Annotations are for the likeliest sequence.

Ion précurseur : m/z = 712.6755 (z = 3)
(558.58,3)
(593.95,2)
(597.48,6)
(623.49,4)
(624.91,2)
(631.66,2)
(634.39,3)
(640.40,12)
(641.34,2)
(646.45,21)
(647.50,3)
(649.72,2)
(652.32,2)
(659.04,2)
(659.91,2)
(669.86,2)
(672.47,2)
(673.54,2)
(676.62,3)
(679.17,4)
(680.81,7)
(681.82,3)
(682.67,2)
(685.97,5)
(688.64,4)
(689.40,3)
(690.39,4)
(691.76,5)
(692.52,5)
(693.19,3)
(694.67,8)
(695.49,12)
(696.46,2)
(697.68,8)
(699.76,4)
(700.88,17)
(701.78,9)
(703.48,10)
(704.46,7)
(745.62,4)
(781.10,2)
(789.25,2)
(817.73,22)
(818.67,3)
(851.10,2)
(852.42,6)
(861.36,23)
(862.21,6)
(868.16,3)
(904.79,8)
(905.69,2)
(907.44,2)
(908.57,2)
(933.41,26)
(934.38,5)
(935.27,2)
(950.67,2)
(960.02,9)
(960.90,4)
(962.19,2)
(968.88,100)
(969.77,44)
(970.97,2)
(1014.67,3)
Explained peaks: y16++ (817.73); y17++ +S (861.36); y18++ +S (904.79); y20++ +AG (968.88); y19++ or b20++ (933.41)
Suggested sequence: TVAGSSGSSSAGAADVM(ox)QQRPR
Probability correct: 90%
Mods: oxidation on M17
Chemical formula: C83H142N30O34S
Calculated monoisotopic mass: 2135.0025 Da
Mass error: +1.0 ppm
Matched intensity: 37%
Bond coverage: 4 of 21
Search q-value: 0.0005
Protein: Deubiquitinating enzyme MINDY-3/4 conserved domain-containing protein (SELMODRAFT_271951, D8SX15)
Measured neutral mass: 2135.005 Da
Order not shown by the fragments: T1-V2, A3-G4, G7-R22

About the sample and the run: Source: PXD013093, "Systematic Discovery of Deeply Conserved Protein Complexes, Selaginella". Sample organism: Selaginella moellendorffii. Recorded for this sample: run type: fraction series; material: green tissue; extract: native protein extract, size exclusion chromatography; fraction: SEC fraction 23. Proteolysis: trypsin. Mass spectrometer used: Orbitrap Fusion Lumos. Fragments were measured at unit resolution, so match them within 0.5 m/z.